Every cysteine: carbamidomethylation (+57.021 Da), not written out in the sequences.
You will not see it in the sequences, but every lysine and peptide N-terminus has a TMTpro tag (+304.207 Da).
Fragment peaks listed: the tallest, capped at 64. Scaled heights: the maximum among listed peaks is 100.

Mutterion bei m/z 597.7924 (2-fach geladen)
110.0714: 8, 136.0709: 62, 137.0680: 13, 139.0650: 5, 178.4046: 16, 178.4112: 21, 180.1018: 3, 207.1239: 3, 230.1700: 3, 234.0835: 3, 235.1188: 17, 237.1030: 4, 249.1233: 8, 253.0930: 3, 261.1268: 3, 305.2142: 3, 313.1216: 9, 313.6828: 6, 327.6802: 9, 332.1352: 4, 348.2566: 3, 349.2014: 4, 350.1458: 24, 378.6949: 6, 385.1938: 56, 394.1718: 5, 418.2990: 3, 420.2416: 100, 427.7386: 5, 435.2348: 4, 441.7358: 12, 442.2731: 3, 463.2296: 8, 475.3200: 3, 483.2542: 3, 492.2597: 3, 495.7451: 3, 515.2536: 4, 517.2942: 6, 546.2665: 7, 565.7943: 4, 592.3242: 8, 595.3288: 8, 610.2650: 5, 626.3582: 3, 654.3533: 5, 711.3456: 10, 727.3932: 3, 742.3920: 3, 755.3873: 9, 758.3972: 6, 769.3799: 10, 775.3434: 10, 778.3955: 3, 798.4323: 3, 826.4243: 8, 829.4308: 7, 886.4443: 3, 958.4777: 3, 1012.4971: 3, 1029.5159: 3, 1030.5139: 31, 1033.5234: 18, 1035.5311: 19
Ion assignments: 313.1216 -> y2 +M[+15.9949]F, 775.3434 -> y6, 420.2416 -> b1 +D, 517.2942 -> b2 +P, 654.3533 -> b3 +H, 769.3799 -> b4 +D, 385.1938 -> b4 2+, 441.7358 -> b5 2+ +L, 515.2536 -> b6 2+ +M[+15.9949], 249.1233 -> y2-CH4SO, 711.3456 -> y6-CH4SO, 626.3582 -> a3, 565.7943 -> precursor-CH4SO 2+, 350.1458 -> internal-PHD, 463.2296 -> internal-PHDL, 610.2650 -> internal-PHDLM[+15.9949], 110.0714 -> immonium H, 305.2142 -> cleaved tag
Best candidate: DPHDLM[+15.9949]F - high
PTMs: oxidation on M6; Error: -0.8 ppm; Explained intensity: 44%; Bonds covered: 6 of 6; Protein's organism: Homo sapiens; Precursor neutral mass: 1193.570 Da; Order not fixed by the main ion series: none

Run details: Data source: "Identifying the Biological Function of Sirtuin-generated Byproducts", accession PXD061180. The sample derives from Homo sapiens. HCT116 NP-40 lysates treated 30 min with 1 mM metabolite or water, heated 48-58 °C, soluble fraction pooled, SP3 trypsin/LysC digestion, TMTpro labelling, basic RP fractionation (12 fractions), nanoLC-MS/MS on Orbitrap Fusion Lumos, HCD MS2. The digest was prepared with trypsin. Fragmentation by HCD; spectra measured on Orbitrap Fusion Lumos.